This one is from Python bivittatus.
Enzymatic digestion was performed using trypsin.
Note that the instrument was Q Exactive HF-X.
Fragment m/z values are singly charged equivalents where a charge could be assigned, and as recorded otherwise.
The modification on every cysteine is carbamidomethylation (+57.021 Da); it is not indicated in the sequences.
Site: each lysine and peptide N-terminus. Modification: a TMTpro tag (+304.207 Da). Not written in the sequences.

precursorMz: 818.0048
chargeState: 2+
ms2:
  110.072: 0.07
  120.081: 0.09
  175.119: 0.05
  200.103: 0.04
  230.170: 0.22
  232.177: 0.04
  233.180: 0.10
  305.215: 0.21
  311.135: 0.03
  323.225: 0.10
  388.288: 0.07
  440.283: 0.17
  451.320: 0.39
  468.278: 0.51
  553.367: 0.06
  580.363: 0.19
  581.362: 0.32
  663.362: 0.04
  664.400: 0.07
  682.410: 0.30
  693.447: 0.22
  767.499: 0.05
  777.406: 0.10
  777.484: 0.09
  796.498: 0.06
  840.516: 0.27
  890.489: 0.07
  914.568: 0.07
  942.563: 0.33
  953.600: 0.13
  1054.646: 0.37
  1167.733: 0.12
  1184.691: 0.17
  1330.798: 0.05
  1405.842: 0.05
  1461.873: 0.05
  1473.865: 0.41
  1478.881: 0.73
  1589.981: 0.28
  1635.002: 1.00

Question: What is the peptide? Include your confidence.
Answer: {"YITLFLEK": 0.99}

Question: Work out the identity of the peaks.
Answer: y1 at 451.320, y2 at 580.363, y3 at 693.447, y4 at 840.516, y5 at 953.600, y6 at 1054.646, y7 at 1167.733, b1 at 468.278, b2 at 581.362, b3 at 682.410, b5 at 942.563, b7 at 1184.691, b3-H2O at 664.400, b4-H2O at 777.484, a1 at 440.283, a2 at 553.367, a5 at 914.568, precursor at 1635.002, imm(F) at 120.081, tag ion at 305.215

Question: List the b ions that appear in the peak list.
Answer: b1, b2, b3, b5 and b7.

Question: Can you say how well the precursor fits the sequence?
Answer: The m/z calculates to 818.0043, so the error is +0.6 ppm.

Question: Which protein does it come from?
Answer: STAM-binding protein (STAMBP, A0A9F2QYN4), residues 66 to 73.